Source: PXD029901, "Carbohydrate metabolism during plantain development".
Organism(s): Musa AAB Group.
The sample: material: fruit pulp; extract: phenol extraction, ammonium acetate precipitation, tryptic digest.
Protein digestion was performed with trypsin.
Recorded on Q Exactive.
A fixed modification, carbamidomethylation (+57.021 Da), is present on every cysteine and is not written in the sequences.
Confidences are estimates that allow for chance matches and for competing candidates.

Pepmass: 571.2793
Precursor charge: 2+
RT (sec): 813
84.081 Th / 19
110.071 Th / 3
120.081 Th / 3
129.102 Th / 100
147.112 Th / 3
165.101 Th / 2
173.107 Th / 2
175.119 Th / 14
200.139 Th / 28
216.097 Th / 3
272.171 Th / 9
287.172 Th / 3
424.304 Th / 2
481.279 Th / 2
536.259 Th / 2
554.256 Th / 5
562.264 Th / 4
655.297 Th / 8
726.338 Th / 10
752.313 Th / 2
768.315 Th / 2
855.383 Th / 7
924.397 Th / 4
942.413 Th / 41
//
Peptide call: AKSEATSYER
Posterior probability: 0.99
Mods: none | Share of listed intensity explained: 50% | Bond coverage: 6 of 9
Fragment ions:
m/z 942.413: y8
m/z 200.139: b2
m/z 84.081: immonium K-NH3
m/z 175.119: y1
m/z 726.338: y6
m/z 655.297: y5
m/z 855.383: y7
m/z 554.256: y4
m/z 924.397: y8-H2O
m/z 287.172: b3